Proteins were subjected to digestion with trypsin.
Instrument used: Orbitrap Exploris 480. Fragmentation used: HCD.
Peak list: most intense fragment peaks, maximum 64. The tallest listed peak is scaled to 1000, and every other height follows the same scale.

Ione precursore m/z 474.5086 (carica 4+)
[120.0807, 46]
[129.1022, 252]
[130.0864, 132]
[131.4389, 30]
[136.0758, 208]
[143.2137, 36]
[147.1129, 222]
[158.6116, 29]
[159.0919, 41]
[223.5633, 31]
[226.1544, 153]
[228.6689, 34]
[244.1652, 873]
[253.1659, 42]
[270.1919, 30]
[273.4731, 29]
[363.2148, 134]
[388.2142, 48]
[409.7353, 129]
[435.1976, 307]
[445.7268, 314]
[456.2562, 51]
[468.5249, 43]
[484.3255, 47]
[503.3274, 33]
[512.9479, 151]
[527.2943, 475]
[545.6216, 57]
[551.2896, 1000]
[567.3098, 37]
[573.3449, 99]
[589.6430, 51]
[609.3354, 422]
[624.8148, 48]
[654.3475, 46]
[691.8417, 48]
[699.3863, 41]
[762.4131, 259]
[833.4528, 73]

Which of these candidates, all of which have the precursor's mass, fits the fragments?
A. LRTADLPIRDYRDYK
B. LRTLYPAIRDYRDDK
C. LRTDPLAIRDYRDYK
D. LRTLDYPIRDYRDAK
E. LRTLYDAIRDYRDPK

Candidate E, LRTLYDAIRDYRDPK. Matched b and y ions stand at 2 for A, 4 for B, 2 for C, 5 for D and 11 for E.

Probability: 99%
Matched peaks:
mz,ion
129.1022,y1-H2O
130.0864,y1-NH3
136.0758,Imm-Y
147.1129,y1
226.1544,y2-H2O
244.1652,y2
253.1659,b2-NH3
270.1919,b2
435.1976,internal-RDY
456.2562,internal-DAIR
484.3255,b4
512.9479,b12³⁺
551.2896,b13³⁺
567.3098,y9²⁺
609.3354,b10²⁺
624.8148,y10²⁺
762.4131,b6
833.4528,b7